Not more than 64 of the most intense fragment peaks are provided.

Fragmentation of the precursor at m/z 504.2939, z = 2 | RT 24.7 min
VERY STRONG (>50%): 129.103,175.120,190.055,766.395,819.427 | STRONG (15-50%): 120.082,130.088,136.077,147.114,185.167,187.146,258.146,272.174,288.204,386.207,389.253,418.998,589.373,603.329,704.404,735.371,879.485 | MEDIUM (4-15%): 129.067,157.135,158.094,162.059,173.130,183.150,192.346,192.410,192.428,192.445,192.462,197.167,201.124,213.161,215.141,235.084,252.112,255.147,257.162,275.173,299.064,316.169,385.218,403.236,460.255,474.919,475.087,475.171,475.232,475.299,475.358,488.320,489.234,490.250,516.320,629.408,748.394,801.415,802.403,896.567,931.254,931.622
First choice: KLYLW(diox)PR (90%)
Error: +13.1 ppm; Share of listed intensity explained: 22%; Bonds covered: 6 of 6; Source protein: DNA repair endonuclease XPF (ERCC4, Q92889); Position in protein: 189-195; Observed mass: 1006.573 Da; Order not fixed by the main ion series: none
Peak assignments: 175.12 y(1) +R; 272.17 y(2) +P; 490.25 y(3) +W(diox); 603.33 y(4) +L; 766.40 y(5) +Y; 879.49 y(6) +L; 158.09 y(1)-NH3; 255.15 y(2)-NH3; 136.08 immonium Y

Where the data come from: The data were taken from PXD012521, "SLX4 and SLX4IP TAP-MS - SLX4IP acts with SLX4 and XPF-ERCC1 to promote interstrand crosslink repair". Taxon: Homo sapiens. Experimental condition: strain: HEK293T; material: cells; treatment: mitomycin C; dose: 100 ng/ml; time: 24 h; extract: tandem affinity purification (streptavidin and S-protein beads). enzyme=trypsin. Fragmentation: HCD; instrument: Q Exactive.